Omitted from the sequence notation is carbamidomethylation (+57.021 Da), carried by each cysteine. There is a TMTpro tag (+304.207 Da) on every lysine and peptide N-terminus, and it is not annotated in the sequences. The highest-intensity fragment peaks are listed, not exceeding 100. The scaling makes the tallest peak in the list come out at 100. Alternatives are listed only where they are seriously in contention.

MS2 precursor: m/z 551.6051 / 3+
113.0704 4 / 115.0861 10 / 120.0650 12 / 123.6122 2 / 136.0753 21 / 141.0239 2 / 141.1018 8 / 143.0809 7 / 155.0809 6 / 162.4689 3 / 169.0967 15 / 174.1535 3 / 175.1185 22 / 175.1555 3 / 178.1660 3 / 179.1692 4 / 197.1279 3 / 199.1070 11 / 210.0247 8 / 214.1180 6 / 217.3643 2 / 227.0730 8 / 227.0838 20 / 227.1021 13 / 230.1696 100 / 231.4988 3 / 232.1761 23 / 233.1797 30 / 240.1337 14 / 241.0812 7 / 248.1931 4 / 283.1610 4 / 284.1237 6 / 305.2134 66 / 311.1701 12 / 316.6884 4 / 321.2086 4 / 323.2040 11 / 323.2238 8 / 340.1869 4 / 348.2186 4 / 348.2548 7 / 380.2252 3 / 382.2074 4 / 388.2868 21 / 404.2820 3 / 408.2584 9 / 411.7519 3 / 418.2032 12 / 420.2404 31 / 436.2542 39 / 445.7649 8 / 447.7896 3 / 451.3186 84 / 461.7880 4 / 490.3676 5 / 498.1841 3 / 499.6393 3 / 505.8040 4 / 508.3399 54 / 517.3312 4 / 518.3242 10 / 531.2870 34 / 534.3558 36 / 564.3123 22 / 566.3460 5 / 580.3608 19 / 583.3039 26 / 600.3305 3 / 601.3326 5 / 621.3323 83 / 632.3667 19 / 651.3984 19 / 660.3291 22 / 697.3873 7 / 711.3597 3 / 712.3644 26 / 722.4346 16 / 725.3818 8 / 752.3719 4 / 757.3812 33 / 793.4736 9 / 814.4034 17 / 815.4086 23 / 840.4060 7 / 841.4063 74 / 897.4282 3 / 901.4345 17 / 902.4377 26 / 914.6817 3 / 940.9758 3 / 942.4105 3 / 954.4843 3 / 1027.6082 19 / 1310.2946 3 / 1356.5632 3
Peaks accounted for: 175.1185 y1, 418.2032 y3, 531.2870 y4, 660.3291 y5, 757.3812 y6, 814.4034 y7, 901.4345 y8, 436.2542 b1, 564.3123 b2, 621.3323 b3, 752.3719 b4, 408.2584 a1, 284.1237 int(GPE), 340.1869 int(PEL), 305.2134 whole tag
Interpretation: MQGMSGPELQDR (very strong)
PTMs: only the fixed ones
Theoretical neutral mass: 1651.7983 Da
Backbone bonds with an ion: 10 of 11
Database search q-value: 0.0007
Neutral mass: 1651.793 Da

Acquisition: The proteins underwent trypsin digestion. Analysis was carried out on Orbitrap Exploris 480. Fragment peaks have been charge-reduced to 1+ wherever their charge could be determined.